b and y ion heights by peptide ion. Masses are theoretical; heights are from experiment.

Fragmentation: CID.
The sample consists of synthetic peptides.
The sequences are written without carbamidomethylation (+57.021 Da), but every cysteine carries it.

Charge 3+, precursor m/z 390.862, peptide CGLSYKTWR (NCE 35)
175.119 7 y1
218.059 15 b2
231.627 15 y3^2
295.674 22 y4^2
331.143 19 b3
355.171 11 b6^2
361.198 26 y2
377.206 33 y5^2
418.175 7 b4
420.722 100 y6^2
462.246 78 y3
477.264 96 y7^2
505.775 85 y8^2
581.239 7 b5
590.341 7 y4
709.334 4 b6

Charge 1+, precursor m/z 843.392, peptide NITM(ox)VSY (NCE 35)
329.182 2 b3
476.217 22 b4
515.217 9 y4
575.286 100 b5
616.265 33 y5
662.318 74 b6
729.349 2 y6

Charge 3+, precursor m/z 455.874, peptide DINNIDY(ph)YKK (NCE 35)
229.118 11 b2
341.154 2 y4^2
343.161 2 b3
398.667 4 y5^2
438.271 5 y3
512.231 8 y7^2
569.252 100 y8^2
570.288 55 b5
610.255 1 b9^2
681.301 2 y4
796.328 3 y5
909.412 1 y6

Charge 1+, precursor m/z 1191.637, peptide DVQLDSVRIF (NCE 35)
343.161 2 b3
435.271 1 y3
456.245 3 b4
534.340 2 y4
621.372 52 y5
658.304 2 b6
736.399 3 y6
757.373 1 b7
849.483 2 y7
913.474 31 b8
977.541 3 y8
1026.558 17 b9
1076.610 100 y9

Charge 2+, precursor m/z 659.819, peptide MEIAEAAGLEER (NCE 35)
261.090 21 b2
304.162 9 y2
373.196 5 y7^2
374.174 17 b3
433.204 28 y3
437.717 2 y8^2
445.212 12 b4
473.235 2 y9^2
529.777 11 y10^2
546.288 38 y4
574.254 45 b5
594.299 8 y11^2
603.310 100 y5
645.291 25 b6
674.347 46 y6
716.328 44 b7
745.384 50 y7
773.350 11 b8
874.427 34 y8
886.434 24 b9
945.464 41 y9
1015.477 10 b10
1058.548 30 y10
1144.519 21 b11
1187.590 2 y11

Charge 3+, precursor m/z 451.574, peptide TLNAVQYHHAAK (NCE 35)
215.139 7 b2
477.251 4 y8^2
512.770 4 y9^2
569.791 100 y10^2
626.333 3 y11^2

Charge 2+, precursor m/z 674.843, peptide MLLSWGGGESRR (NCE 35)
245.132 54 b2
331.220 9 y2
358.216 49 b3
359.683 18 y7^2
418.252 98 y3
445.248 25 b4
452.723 40 y8^2
496.239 44 y9^2
547.295 5 y4
552.781 100 y10^2
587.787 21 b11^2
604.316 11 y5
609.323 39 y11^2
631.327 11 b5
661.338 19 y6
688.349 7 b6
718.359 51 y7
745.370 4 b7
802.392 2 b8
904.438 21 y8
931.434 46 b9
991.470 30 y9
1104.554 12 y10
1174.567 79 b11

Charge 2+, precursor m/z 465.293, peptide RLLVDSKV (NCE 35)
241.676 5 b4^2
246.181 8 y2
330.700 1 y6^2
333.213 58 y3
342.706 3 b6^2
383.277 13 b3
387.242 3 y7^2
406.753 20 b7^2
448.240 18 y4
482.345 15 b4
597.372 100 b5
684.404 37 b6
812.499 8 b7